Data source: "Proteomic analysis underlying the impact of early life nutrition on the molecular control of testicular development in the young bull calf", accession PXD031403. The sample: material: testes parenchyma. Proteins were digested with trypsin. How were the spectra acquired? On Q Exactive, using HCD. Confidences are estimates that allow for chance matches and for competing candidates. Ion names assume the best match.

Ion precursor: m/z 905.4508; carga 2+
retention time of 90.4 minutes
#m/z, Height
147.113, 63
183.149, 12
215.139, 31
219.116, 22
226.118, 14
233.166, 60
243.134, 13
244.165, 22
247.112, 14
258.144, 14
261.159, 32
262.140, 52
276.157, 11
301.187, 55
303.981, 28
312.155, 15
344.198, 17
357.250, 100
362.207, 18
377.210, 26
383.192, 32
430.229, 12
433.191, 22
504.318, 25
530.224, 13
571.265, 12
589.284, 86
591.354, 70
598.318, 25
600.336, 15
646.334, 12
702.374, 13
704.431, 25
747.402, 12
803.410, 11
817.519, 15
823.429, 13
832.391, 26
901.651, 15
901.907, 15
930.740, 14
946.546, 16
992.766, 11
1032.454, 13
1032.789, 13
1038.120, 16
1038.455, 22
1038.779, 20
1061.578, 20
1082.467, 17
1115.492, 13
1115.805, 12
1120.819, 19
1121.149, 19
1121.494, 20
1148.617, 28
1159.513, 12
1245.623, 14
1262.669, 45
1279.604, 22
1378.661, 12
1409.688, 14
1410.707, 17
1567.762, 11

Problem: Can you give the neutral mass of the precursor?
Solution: That works out to 1808.887 Da: (m/z − 1.00728) × 2.

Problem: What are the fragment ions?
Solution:
ion	m/z
y3+	357.250
y5+	591.354
y1+	147.113
y11+	1262.669
b4-H2O+	383.192
a2+	215.139
y10+	1148.617
y6+	704.431
y4+	504.318
y9+	1061.578
y8+	946.546
b3-H2O+	312.155
y7+	817.519
y12+	1409.688
y11-NH3+	1245.623
b2+	243.134
b5-H2O+	530.224
y14+	1567.762

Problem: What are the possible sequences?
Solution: ELSAM(ox)NSDELISFPLK
Match confidence: 0.99

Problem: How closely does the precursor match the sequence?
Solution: theoretical_mz=905.4506; error=+0.2 ppm.

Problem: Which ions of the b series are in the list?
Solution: b2.